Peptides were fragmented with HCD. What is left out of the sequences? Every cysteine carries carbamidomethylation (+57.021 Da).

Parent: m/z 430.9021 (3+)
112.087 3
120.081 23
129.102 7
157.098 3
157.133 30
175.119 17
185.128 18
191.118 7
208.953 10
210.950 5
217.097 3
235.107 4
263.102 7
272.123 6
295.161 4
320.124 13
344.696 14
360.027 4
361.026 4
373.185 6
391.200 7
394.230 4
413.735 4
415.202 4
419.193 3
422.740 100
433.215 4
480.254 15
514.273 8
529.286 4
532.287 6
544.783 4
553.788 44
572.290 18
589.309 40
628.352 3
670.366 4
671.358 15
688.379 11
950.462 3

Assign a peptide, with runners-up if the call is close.
IAFDGVVGSGGRR
Certainty: 0.99
Also possible: n/a

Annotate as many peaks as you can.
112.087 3 imm R-NH3
120.081 23 imm F
129.102 7 int. GV-CO
157.098 3 int. GV
157.133 30 a2
175.119 17 y1
185.128 18 b2
191.118 7 ?
208.953 10 ?
210.950 5 ?
217.097 3 ?
235.107 4 int. FD-CO
263.102 7 int. FD
272.123 6 int. DGV
295.161 4 y6(2+)
320.124 13 int. FDG
344.696 14 y7(2+)
360.027 4 ?
361.026 4 ?
373.185 6 ?
391.200 7 ?
394.230 4 y8(2+)
413.735 4 y9-H2O(2+)
415.202 4 ?
419.193 3 int. FDGV
422.740 100 y9(2+)
433.215 4 ?
480.254 15 y10(2+)
514.273 8 ?
529.286 4 ?
532.287 6 ?
544.783 4 y11-H2O(2+)
553.788 44 y11(2+)
572.290 18 y6-NH3
589.309 40 ?
628.352 3 ?
670.366 4 ?
671.358 15 y7-NH3
688.379 11 y7
950.462 3 ?

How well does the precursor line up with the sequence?
The calculated m/z equals 430.9020; accordingly, the error equals +0.3 ppm.

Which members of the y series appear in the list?
y1, y6, y7, y8, y9, y10 and y11.

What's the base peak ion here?
The ion observed at m/z 422.740 is y9(2+). It represents the last 9 residues (GVVGSGGRR), charge 2+.

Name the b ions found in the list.
b2.